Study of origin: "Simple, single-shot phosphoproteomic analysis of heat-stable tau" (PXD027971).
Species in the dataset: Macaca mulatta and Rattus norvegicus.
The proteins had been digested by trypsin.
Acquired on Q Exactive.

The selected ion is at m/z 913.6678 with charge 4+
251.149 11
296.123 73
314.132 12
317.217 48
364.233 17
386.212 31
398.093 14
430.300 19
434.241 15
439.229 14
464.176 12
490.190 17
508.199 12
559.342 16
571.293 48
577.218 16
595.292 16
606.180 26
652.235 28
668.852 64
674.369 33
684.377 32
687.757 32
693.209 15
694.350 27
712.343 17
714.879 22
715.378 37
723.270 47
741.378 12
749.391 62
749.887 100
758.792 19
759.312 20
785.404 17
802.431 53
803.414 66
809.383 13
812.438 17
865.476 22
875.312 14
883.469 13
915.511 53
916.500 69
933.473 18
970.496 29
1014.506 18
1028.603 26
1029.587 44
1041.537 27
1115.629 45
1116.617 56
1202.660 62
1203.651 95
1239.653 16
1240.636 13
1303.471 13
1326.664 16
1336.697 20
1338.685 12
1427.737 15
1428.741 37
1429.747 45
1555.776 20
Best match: IGPPS[Phospho]PGDDEEEAAAAAGAPAAAGATGDLASAQLGGAPNR
P(correct): 90%
Modifications: phosphorylation on S5
Theoretical neutral mass: 3650.6486 Da
Error: -1.8 ppm
Share of listed intensity explained: 22%
Source protein: Sp3 transcription factor (SP3, F7EMY9)
Measured neutral mass: 3650.642 Da
Residues whose order the peaks leave open: I1-E12, A13-A19, P20-A23, G27-L29, G35-A37, P38-R40
Peak assignments: 386.212 [y3], 434.241 [b5-H3PO4], 439.229 [PAAAGA internal], 571.293 [y6], 684.377 [y7], 741.378 [y16-NH3²⁺], 749.887 [y16²⁺], 812.438 [y8], 883.469 [y9], 933.473 [y21²⁺], 970.496 [y10], 1041.537 [y11], 1303.471 [b12], 1326.664 [y14], 1427.737 [y15], 1555.776 [y17]